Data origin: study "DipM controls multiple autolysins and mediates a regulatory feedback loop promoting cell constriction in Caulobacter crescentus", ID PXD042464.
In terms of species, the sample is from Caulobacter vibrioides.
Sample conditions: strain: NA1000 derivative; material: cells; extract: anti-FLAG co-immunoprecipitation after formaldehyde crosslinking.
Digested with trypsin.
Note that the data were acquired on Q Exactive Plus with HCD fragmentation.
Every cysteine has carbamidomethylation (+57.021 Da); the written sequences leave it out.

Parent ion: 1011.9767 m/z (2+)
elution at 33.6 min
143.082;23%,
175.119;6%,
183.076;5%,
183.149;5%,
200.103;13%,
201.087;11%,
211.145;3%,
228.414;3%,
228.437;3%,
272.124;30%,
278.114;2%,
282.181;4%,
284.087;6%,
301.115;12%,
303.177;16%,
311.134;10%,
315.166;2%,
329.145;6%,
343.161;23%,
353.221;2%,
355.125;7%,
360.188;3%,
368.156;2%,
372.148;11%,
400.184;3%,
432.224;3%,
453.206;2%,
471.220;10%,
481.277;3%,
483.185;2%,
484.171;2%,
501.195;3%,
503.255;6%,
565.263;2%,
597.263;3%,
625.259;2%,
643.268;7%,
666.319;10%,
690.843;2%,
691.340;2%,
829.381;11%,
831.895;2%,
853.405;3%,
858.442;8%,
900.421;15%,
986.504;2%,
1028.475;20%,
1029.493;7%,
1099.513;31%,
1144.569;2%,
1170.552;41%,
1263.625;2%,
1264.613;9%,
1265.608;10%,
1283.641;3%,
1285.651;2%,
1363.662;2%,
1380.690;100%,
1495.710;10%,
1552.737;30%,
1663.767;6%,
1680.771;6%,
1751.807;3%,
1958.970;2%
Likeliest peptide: no confident match